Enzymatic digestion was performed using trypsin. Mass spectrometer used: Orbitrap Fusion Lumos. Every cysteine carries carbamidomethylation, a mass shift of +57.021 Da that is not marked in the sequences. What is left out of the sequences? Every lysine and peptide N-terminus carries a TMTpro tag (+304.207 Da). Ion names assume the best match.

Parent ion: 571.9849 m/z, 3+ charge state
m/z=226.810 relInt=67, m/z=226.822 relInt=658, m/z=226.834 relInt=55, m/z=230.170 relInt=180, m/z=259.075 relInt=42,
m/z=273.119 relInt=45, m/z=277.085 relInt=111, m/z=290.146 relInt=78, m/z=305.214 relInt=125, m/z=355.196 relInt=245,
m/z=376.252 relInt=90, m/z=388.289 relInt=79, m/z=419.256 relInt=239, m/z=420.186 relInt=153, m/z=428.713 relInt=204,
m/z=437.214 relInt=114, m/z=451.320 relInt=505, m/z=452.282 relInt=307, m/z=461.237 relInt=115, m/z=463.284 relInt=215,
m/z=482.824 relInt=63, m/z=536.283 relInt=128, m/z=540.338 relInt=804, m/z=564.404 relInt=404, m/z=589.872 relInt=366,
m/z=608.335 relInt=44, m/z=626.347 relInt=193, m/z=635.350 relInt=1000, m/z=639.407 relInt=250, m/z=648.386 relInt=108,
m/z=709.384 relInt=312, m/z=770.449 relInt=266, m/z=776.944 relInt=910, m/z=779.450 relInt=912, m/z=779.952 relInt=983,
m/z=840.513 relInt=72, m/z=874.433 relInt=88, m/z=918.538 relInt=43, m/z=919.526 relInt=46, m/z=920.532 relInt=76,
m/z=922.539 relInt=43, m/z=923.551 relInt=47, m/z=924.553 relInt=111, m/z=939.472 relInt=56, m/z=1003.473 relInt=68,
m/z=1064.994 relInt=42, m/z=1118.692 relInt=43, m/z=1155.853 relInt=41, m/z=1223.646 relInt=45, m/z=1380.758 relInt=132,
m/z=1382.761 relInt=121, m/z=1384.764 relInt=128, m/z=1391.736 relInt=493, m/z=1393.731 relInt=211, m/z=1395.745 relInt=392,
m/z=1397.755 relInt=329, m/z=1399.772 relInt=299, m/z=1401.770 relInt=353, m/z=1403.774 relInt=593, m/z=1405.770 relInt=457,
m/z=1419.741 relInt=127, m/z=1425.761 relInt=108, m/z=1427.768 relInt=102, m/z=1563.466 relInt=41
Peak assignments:
451.32	y1 +K
564.40	y2 +L
840.51	y4 +EF
376.25	b1 +A
463.28	b2 +S
626.35	b3 +Y
874.43	b5 +TM[+15.9949]
1003.47	b6 +E
923.55	y5-CH4SO
608.34	b3-H2O
709.38	b4-H2O
939.47	b6-CH4SO
305.21	cleaved tag
Top hit: ASYTM[+15.9949]EFLK
Posterior probability: 0.90
Not ruled out: -
Error: +1.4 ppm; Share of listed intensity explained: 15%; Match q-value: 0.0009; Observed mass: 1712.933 Da; Residues the ladder does not order: T4-M5